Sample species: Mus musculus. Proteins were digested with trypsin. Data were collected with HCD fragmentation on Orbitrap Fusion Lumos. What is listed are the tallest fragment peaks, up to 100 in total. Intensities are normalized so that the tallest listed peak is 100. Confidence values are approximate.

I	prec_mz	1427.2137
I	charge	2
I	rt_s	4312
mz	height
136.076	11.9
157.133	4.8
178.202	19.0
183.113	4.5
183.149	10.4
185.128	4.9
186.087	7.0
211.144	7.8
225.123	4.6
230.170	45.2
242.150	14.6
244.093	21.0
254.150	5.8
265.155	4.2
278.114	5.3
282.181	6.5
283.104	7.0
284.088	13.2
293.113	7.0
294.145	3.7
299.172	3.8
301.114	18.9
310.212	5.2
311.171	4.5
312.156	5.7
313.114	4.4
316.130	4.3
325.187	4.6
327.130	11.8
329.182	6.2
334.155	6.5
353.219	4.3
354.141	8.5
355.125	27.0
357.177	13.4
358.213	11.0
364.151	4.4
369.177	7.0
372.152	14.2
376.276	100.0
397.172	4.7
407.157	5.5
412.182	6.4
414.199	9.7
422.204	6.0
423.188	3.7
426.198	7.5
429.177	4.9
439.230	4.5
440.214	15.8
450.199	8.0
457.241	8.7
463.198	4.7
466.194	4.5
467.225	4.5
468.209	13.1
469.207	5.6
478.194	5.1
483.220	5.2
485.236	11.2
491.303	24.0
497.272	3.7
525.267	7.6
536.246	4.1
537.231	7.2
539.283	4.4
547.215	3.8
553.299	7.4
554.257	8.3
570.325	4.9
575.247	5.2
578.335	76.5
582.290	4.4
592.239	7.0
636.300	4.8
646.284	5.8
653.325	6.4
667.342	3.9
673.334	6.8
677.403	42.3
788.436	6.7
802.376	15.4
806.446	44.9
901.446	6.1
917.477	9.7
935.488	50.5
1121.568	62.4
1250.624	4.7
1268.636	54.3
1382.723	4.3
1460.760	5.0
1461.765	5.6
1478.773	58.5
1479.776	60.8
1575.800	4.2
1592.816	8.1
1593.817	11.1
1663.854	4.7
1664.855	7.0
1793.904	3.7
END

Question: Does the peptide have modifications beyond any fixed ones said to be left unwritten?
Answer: Yes. Modification(s): a TMT 6/10/11-plex tag on K24.

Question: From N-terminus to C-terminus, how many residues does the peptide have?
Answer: Residue count: 24.

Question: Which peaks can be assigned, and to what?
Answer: 376.28 [y1 +K(+229.16)], 491.30 [y2 +D], 578.34 [y3 +S], 677.40 [y4 +V], 806.45 [y5 +E], 935.49 [y6 +E], 1121.57 [y7 +W], 1268.64 [y8 +F], 1478.77 [y10 +PI], 1592.82 [y11 +N], 1663.85 [y12 +A], 242.15 [b2 +LQ], 299.17 [b3 +G], 414.20 [b4 +D], 485.24 [b5 +A], 788.44 [y5-18], 917.48 [y6-18], 1250.62 [y8-18], 1460.76 [y10-18], 1575.80 [y11-17], 225.12 [b2-17], 397.17 [b4-17], 467.23 [b5-18], 468.21 [b5-17], 667.34 [b7-18], 457.24 [a5], 157.13 [internal AL-28], 183.15 [internal PI-28], 185.13 [internal AL], 186.09 [internal QG], 211.14 [internal PI], 244.09 [internal GDA], 278.11 [internal GGY], 293.11 [internal YE], 301.11 [internal QGD], 316.13 [internal WE], 325.19 [internal NPI], 334.16 [internal FW], 357.18 [internal GDAL], 358.21 [internal PIF], 364.15 [internal YEA], 372.15 [internal QGDA], 407.16 [internal GGYE], 412.18 [internal EANP], 463.20 [internal FWE], 478.19 [internal YEAN], 592.24 [internal FWEE], 673.33 [internal PIFWE], 802.38 [internal PIFWEE], 136.08 [imm(Y)], 230.17 [whole tag], 1461.77 [y10-18 M+1], 1479.78 [y10 M+1], 1593.82 [y11 M+1], 1664.86 [y12 M+1]

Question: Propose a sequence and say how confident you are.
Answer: LQGDALSVGGYEANPIFWEEVSDK(+229.16) (0.99)